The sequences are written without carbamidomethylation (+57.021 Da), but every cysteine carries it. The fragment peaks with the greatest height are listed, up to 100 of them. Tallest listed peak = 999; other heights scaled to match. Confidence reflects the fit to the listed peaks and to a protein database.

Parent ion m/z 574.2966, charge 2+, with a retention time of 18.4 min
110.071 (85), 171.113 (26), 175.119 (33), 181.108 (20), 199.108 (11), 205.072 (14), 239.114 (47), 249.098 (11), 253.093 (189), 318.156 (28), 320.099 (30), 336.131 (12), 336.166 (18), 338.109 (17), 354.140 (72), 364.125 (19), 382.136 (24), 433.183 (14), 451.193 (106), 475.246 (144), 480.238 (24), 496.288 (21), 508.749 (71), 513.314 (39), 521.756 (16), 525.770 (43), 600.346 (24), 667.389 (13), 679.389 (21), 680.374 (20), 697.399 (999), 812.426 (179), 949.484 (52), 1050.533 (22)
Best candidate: PTHDPSPLQR
Est. probability: 99%
Elemental formula: C49H78N16O16
Bond coverage: 7 of 9
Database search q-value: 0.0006
Taxon: Homo sapiens
Specificity: one end was not made by the enzyme
Order not fixed by the main ion series: P7-Q9
Peak assignments: 110.071 H immonium, 171.113 a2+, 175.119 y1+, 199.108 b2+, 239.114 internal TH, 253.093 internal HD, 318.156 b3-H2O+, 336.131 internal THD-H2O, 336.166 b3+, 354.140 internal THD, 433.183 b4-H2O+, 451.193 b4+, 475.246 y8++, 496.288 y4-NH3+, 513.314 y4+, 525.770 y9++, 600.346 y5+, 679.389 y6-H2O+, 680.374 y6-NH3+, 697.399 y6+, 812.426 y7+, 949.484 y8+, 1050.533 y9+

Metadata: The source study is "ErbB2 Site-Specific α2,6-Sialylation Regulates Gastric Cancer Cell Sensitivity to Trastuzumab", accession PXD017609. The material is from Homo sapiens. Conditions of this sample: material: ErbB2 immunoprecipitate, gel band. Cleaved with trypsin. Note that the data were acquired on Orbitrap Fusion with HCD fragmentation.